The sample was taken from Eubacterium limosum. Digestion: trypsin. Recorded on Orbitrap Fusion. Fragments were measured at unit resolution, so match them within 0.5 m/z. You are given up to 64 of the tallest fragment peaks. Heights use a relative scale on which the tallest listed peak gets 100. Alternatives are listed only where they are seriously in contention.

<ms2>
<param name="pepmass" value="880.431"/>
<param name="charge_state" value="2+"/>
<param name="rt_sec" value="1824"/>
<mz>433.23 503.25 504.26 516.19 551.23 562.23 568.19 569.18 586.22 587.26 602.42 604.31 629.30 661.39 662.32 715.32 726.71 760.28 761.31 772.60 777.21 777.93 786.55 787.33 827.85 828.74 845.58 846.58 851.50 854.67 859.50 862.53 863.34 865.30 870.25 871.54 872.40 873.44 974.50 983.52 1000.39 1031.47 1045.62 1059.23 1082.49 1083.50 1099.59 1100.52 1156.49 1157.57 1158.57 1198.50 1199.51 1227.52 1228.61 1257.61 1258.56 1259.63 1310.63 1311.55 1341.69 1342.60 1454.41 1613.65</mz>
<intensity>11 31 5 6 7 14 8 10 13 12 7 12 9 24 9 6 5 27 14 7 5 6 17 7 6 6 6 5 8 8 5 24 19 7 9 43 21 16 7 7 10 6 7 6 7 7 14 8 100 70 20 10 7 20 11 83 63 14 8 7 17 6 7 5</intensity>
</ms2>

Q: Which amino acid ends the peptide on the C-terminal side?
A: Lysine, symbol K.

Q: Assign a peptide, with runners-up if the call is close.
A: TSTENAPWIVVEGNDK, 99%

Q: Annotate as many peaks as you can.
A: 433.23 [y4], 516.19 [b5-NH3], 562.23 [y5], 586.22 [b6-H2O], 604.31 [b6], 661.39 [y6], 662.32 [y6 iso1], 760.28 [y7], 761.31 [y7 iso1], 786.55 [y14^2], 870.25 [b8-NH3], 871.54 [prec-H2O^2], 983.52 [b9-NH3], 1000.39 [b9], 1082.49 [b10-NH3], 1099.59 [b10], 1100.52 [b10 iso1], 1156.49 [y10], 1157.57 [y10 iso1], 1198.50 [b11], 1199.51 [b11 iso1], 1227.52 [y11], 1228.61 [y11 iso1], 1310.63 [b12-NH3], 1311.55 [b12-NH3 iso1], 1341.69 [y12], 1342.60 [y12 iso1], 1613.65 [b15]

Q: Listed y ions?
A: y4, y5, y6, y7, y10, y11, y12 and y14.